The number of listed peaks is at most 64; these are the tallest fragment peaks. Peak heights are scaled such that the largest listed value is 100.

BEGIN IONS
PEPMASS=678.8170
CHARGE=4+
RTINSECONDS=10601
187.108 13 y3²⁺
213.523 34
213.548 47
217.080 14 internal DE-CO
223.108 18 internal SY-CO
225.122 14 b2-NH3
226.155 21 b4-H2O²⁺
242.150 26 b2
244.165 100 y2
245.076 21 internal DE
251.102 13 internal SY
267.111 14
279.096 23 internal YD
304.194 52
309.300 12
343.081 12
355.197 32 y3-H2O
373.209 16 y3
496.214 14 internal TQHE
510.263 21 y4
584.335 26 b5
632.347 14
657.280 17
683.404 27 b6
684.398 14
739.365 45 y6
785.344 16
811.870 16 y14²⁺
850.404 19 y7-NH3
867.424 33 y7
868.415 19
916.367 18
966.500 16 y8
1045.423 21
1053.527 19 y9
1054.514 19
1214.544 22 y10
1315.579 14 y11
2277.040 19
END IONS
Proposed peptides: {"IQKVDVYDEGSYTC[Carboxymethyl]SVQTQHEPK": 0.99}
Modified residues: carboxymethylation on C14
Share of listed intensity explained: 64%
Measured neutral mass: 2711.239 Da

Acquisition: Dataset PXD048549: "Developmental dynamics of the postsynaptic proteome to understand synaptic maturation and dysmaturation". Organisms in this study: Callithrix jacchus and Mus musculus. Experimental condition: health: normal; time: adult; extract: postsynaptic density fraction. Proteins were digested with trypsin. Spectra were recorded on Q Exactive HF-X using HCD fragmentation.